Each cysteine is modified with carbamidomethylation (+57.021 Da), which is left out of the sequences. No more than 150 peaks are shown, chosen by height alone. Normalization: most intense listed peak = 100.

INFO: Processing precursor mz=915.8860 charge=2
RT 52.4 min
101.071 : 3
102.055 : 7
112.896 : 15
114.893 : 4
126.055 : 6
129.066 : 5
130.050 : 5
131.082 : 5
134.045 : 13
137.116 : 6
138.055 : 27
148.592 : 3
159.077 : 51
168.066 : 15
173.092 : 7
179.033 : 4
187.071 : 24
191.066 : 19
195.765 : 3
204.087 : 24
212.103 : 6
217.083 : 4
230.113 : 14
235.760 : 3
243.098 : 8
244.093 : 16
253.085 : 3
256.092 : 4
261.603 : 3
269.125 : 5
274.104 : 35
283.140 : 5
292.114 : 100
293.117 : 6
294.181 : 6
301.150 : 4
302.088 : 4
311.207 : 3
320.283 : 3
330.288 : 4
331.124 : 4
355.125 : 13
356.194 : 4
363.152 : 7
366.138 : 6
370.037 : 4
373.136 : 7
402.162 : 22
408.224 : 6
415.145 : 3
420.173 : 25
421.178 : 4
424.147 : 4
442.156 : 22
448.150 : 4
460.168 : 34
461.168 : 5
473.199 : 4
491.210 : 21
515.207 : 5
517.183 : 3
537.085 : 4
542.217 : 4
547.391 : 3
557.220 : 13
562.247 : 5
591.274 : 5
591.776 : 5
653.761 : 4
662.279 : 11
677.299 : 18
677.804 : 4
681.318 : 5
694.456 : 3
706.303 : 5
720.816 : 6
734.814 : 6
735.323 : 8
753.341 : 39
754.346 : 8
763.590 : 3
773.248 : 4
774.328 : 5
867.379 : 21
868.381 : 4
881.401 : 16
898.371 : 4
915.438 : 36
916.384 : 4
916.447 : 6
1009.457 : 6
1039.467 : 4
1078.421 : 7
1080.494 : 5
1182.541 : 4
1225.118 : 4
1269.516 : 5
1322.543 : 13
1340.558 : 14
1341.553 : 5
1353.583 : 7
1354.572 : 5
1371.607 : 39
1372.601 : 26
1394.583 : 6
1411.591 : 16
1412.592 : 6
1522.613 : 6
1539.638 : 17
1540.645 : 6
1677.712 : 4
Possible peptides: {"GEGESPPVNGTDEAAGATGD": 0.99}
Modified residues: none; Precursor error: +1.3 ppm; Matched intensity: 63%; Protein match: MARCKS-related protein (MARCKSL1, P49006); Protein's organism: Homo sapiens; Neutral mass: 1829.757 Da; Order taken from the database: G1-E2, P7-V8, G10-E13
What each peak is: 134.045: y1 | 191.066: y2 | 292.114: y3 | 363.152: y4 | 420.173: y5 | 491.210: y6 | 562.247: y7 | 1078.421: y12 | 1371.607: y15 | 187.071: b2 | 244.093: b3 | 373.136: b4 | 460.168: b5 | 557.220: b6 | 753.341: b8 | 867.379: b9 | 1269.516: b13 | 1340.558: b14 | 1411.591: b15 | 274.104: y3-18 | 402.162: y5-18 | 473.199: y6-18 | 1353.583: y15-18 | 355.125: b4-18 | 442.156: b5-18 | 1322.543: b14-18 | 1394.583: b15-17 | 159.077: a2 | 101.071: int. AG-28 | 129.066: int. AG | 173.092: int. AT | 212.103: int. GAT-18 | 217.083: int. ES | 230.113: int. GAT | 294.181: int. PPV | 301.150: int. AGAT | 408.224: int. PPVN | 102.055: immonium E | 293.117: y3+i | 421.178: y5+i | 461.168: b5+i | 754.346: b8+i | 868.381: b9+i | 1341.553: b14+i | 1372.601: y15+i | 1412.592: b15+i

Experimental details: Organism: Homo sapiens. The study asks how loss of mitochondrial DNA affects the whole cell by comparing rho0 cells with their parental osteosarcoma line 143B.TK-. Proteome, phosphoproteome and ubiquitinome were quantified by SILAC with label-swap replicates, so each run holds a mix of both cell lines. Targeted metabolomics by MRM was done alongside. Sample conditions: material: cells; strain: 143B.TK- and its rho0 derivative (mixed); method: SILAC labelling, Q Exactive; silac mix: rho0 cells versus parental 143B.TK- cells. How were the ions fragmented? By HCD.